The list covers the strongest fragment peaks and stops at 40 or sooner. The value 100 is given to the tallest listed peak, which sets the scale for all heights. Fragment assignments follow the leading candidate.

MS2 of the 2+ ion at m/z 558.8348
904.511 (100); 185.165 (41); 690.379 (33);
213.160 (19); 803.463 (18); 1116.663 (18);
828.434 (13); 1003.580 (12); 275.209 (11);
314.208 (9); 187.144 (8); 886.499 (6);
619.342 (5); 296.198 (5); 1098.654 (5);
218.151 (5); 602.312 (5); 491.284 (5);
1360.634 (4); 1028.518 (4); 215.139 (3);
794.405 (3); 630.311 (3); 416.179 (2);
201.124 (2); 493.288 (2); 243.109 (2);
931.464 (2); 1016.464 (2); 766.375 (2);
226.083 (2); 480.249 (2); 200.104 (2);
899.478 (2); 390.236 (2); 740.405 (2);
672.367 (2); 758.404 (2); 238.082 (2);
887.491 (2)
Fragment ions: [(275.209, "y(2)"), (390.236, "y(3)"), (491.284, "y(4)"), (619.342, "y(5)"), (690.379, "y(6)"), (803.463, "y(7)"), (904.511, "y(8)"), (1003.580, "y(9)"), (213.160, "b(2)"), (314.208, "b(3)"), (602.312, "y(5)-NH3"), (672.367, "y(6)-H2O"), (886.499, "y(8)-H2O"), (887.491, "y(8)-NH3"), (493.288, "y(9)-H2O++"), (296.198, "b(3)-H2O"), (185.165, "a(2)"), (1116.663, "precursor"), (187.144, "int(TL-CO)"), (200.104, "int(AQ)"), (201.124, "int(VT)"), (215.139, "int(TL)"), (416.179, "int(AQTD)")]
Rank 1: LVTLAQTDKK - very strong
Mods: none | Calculated mass: 1115.6550 Da | Precursor error: +0.0 ppm | Explained intensity: 84% | Source protein: Ribosome assembly factor MRT4 (MRT4, P33201) | Organism: Saccharomyces cerevisiae | Precursor neutral mass: 1115.655 Da | Residues the ladder does not order: none

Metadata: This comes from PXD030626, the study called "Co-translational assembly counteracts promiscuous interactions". The sample material stems from Saccharomyces cerevisiae. Strep-Tactin affinity pull-down eluates reduced (TCEP), alkylated (IAA), S-trap tryptic digestion, OASIS desalting; nano-LC C18 (50 cm) 90 min gradient, data-dependent HCD on Orbitrap Fusion Lumos. Sample details: material: affinity pull-down eluate. The peptides come from proteins digested with trypsin. The spectra were recorded on Orbitrap Fusion Lumos. Peaks come from MaxQuant's processed lists, in which most multiply charged fragments are given as 1+.